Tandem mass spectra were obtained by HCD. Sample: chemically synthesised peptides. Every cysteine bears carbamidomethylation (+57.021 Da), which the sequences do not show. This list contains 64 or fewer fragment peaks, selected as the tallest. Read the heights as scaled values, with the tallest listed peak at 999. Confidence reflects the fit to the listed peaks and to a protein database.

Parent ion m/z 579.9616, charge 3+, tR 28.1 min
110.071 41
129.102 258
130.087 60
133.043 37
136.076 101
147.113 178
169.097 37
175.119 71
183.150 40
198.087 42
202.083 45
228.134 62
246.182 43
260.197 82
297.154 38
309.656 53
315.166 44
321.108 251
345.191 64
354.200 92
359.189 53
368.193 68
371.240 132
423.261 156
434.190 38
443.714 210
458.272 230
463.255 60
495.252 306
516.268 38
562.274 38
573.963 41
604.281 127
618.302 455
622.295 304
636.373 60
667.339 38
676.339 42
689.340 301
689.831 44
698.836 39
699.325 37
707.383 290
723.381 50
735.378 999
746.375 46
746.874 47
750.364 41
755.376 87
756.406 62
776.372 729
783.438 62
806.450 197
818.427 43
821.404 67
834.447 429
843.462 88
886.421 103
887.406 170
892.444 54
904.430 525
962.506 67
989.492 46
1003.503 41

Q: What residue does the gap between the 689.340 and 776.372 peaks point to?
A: The gap equals 87.032 and corresponds to serine (S), which has a residue mass of 87.032.

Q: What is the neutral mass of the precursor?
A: Result 1736.863 Da; calc: (m/z − 1.00728) × 3.

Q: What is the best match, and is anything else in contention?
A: ARSYGSLVQSACSPVR
Match confidence: very strong
Runners-up: none in contention

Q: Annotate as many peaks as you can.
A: 133.043 immonium C(cam), 136.076 immonium Y, 175.119 y1, 228.134 internal VQ, 297.154 internal VQS-H2O, 309.656 y5++, 315.166 internal VQS, 359.189 b7-H2O++, 368.193 b7++, 371.240 y3, 443.714 y8-H2O++, 458.272 y4, 516.268 b10-H2O++, 573.963 precursor-H2O+++, 604.281 b6-H2O, 618.302 y5, 622.295 b6, 689.340 y6, 707.383 a7, 735.378 b7, 776.372 y7, 806.450 a8, 834.447 b8, 886.421 y8-H2O, 887.406 y8-NH3, 904.430 y8, 962.506 b9, 1003.503 y9